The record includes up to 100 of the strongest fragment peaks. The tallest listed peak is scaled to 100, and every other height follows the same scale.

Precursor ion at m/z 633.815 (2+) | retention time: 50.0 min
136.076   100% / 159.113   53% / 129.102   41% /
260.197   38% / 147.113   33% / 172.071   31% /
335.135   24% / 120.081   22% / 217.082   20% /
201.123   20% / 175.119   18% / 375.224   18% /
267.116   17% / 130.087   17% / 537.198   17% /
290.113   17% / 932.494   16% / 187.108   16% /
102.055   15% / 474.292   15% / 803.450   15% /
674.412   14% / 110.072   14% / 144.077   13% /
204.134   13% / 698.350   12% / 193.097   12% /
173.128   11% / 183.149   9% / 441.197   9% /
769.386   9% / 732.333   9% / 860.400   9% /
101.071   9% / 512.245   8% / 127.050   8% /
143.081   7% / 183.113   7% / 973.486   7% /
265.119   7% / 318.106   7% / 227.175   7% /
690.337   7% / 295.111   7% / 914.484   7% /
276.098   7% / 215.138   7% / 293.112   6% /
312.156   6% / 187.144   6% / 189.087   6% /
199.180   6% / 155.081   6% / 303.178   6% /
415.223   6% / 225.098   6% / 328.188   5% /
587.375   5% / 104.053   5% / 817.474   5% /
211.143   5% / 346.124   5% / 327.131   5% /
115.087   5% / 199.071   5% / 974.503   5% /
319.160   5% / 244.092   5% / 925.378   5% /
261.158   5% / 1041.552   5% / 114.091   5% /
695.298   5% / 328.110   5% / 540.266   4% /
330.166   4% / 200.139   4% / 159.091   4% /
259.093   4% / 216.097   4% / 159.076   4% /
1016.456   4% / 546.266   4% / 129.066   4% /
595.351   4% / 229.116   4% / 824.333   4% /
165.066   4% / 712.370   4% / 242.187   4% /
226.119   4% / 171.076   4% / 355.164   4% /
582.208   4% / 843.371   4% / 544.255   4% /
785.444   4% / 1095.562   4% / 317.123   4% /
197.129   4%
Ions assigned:
m/z 147.113: y1+ +K
m/z 260.197: y2+ +I
m/z 375.224: y3+ +D
m/z 474.292: y4+ +V
m/z 587.375: y5+ +I
m/z 674.412: y6+ +S
m/z 803.450: y7+ +E
m/z 932.494: y8+ +E
m/z 1095.562: y9+ +Y
m/z 172.071: b2+ +NG
m/z 335.135: b3+ +Y
m/z 129.102: y1-H2O+
m/z 130.087: y1-NH3+
m/z 242.187: y2-H2O+
m/z 785.444: y7-H2O+
m/z 914.484: y8-H2O+
m/z 317.123: b3-H2O+
m/z 318.106: b3-NH3+
m/z 144.077: a2+
m/z 312.156: int. ESI-H2O
m/z 328.188: int. IVD
m/z 330.166: int. ESI
m/z 346.124: int. EES
m/z 102.055: imm. E
m/z 136.076: imm. Y
First choice: NGYEESIVDIK (0.99)
Modified residues: none
Molecular formula: C55H87N13O21
Monoisotopic mass: 1265.6139 Da
Explained intensity: 43%
Backbone bonds with an ion: 9 of 10
Organism: Drosophila melanogaster
Residues the ladder does not order: N1-G2

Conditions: Organism(s): Drosophila melanogaster. The protein sample was treated with trypsin for digestion. Which instrument and fragmentation? Q Exactive and HCD.